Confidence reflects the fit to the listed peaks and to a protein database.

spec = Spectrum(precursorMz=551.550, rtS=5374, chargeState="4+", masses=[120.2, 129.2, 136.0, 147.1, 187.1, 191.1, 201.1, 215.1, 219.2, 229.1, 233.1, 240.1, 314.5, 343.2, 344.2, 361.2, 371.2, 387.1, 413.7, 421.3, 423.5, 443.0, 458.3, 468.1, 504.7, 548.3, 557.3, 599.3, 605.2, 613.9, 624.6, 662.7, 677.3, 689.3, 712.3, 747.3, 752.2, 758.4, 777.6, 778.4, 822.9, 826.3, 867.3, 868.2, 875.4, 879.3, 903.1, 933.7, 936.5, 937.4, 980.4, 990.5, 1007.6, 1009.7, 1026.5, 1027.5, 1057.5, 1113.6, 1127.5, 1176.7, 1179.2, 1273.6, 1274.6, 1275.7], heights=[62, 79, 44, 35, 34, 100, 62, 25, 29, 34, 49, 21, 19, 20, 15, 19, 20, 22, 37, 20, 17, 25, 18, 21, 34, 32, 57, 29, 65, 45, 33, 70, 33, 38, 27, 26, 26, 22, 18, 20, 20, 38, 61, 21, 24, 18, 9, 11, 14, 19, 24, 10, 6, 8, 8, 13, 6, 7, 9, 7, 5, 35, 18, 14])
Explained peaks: y1 (147.1), y3 (361.2), y6 (747.3), y7 (875.4), y8 (990.5), y9 (1176.7), y10 (1273.6), y12++ (758.4), y13++ (822.9), y14++ (879.3), y15++ (936.5), y16+++ (662.7), b2 (219.2), b6 (689.3), b9 (1027.5), y1-H2O (129.2), y3-H2O (343.2), y17-H2O++ (1057.5), b2-H2O (201.1), b9-H2O (1009.7), a2 (191.1), imm F (120.2), y10 isotope (1274.6)
Call: AFLDIEKLPWDKAWEITK (confidence 99%)
Molecular formula: C106H159N23O28; Backbone bonds with an ion: 12 of 17; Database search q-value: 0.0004; Measured neutral mass: 2202.171 Da

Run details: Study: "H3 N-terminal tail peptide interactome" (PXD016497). The specimen is from Xenopus laevis. Recorded for this sample: material: egg extract; extract: biotinylated H3.3 N-terminal tail peptide pull-down, streptavidin beads. The enzyme used for digestion was trypsin. MS instrument: Orbitrap Fusion | fragmentation: HCD. Fragment masses are of low resolution, good to about 0.5 m/z.